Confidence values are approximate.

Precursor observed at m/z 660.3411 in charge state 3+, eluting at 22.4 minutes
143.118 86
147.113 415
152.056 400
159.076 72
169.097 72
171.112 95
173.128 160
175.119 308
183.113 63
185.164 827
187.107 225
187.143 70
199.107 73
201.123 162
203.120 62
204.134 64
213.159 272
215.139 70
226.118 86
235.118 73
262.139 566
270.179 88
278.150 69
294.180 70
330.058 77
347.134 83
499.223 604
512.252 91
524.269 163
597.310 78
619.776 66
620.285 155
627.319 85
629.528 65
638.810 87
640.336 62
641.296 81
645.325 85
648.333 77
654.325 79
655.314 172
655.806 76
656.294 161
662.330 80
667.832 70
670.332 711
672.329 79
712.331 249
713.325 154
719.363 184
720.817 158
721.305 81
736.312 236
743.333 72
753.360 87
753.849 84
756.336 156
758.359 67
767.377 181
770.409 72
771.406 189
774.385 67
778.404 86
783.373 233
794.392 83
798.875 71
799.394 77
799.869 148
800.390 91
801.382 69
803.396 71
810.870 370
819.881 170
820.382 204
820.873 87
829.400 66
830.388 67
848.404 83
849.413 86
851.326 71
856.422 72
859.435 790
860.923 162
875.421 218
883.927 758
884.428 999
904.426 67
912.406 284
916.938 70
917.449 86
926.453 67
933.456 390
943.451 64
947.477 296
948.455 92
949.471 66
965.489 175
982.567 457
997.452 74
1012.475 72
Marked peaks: 147.113 y1 +K, 262.139 y2 +D, 499.223 y8^2, 798.875 y13^2, 883.927 y15^2 +GI, 933.456 y16^2 +V, 213.159 b2 +LV, 270.179 b3 +G, 982.567 b9, 859.435 b15^2, 916.938 b16^2 +D, 347.134 y6-NH3^2, 875.421 y15-NH3^2, 185.164 a2, 654.325 precursor-H2O^3, 884.428 y15^2 13C
Possible identities:
- LVGILTNRDMRFEGDDK (prob. 90%)
Modified residues: none
Precursor error: +3.7 ppm
Matched intensity: 39%
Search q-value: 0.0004
From protein: Inosine-5'-monophosphate dehydrogenase (guaB, A0A0H3C768)
Position in protein: 129-145
Taxon: Caulobacter vibrioides
Probable second peptide in the scan: VMRPGEPPTVEAAEAM[Oxidation]FK [z=3] - 294.180 y2, 512.252 y4, 641.296 y5, 670.332 b6, 712.331 y6, 783.373 y7, 912.406 y8, 965.489 b9

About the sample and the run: Taxonomy: Caulobacter vibrioides NA1000. Recorded for this sample: strain: NA1000; material: cells; genotype: wild type; time: exponential phase; medium: PYE; extract: SCX fraction, IMAC phosphopeptide enrichment. Protein cleavage by trypsin. These are HCD spectra acquired on Q Exactive.